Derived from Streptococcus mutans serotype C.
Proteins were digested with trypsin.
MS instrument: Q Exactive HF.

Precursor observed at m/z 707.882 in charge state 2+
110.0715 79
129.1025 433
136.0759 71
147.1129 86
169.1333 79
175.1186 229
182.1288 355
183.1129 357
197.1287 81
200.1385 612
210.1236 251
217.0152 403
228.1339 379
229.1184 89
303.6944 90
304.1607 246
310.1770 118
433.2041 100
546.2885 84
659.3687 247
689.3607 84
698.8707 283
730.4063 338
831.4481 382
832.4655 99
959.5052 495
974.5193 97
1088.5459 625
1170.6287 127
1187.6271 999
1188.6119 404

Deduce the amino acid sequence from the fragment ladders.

The neutral mass calculated from the precursor m/z 707.882 and charge 2+ is 1413.749 Da.

Beginning at water plus a proton (19.018), read the y ions from the C-terminus:
y1 175.1186: +156.1008 = R
y2 304.1607: +129.0421 = E
y3 433.2041: +129.0434 = E
y4 546.2885: +113.0844 = L/I
y5 659.3687: +113.0802 = L/I
y6 730.4063: +71.0376 = A
y7 831.4481: +101.0418 = T
y8 959.5052: +128.0571 = Q
y9 1088.5459: +129.0407 = E
y10 1187.6271: +99.0812 = V
Whole peptide (MH+) minus the last y ion: 227.13 = a gap that may be A + R, or L/I + N, or Q + V (this step gives no order)

That gives {227.13}VEQTALLEER; these steps do not settle the rest. Mass does not tell L from I, so L stands for either.

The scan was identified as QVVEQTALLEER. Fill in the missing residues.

227.13 Da is QV, whose residues add up to 227.127.
Calculated mass 1413.746 Da; observed 1413.749 Da.

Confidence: 0.99
Peak labels: 1187.6271 y10+, 1088.5459 y9+, 200.1385 a2+, 959.5052 y8+, 831.4481 y7+, 228.1339 b2+, 730.4063 y6+, 698.8707 parent-H2O++, 210.1236 b2-H2O+, 659.3687 y5+, 304.1607 y2+, 175.1186 y1+, 310.1770 b3-NH3+, 433.2041 y3+, 229.1184 internal VE, 546.2885 y4+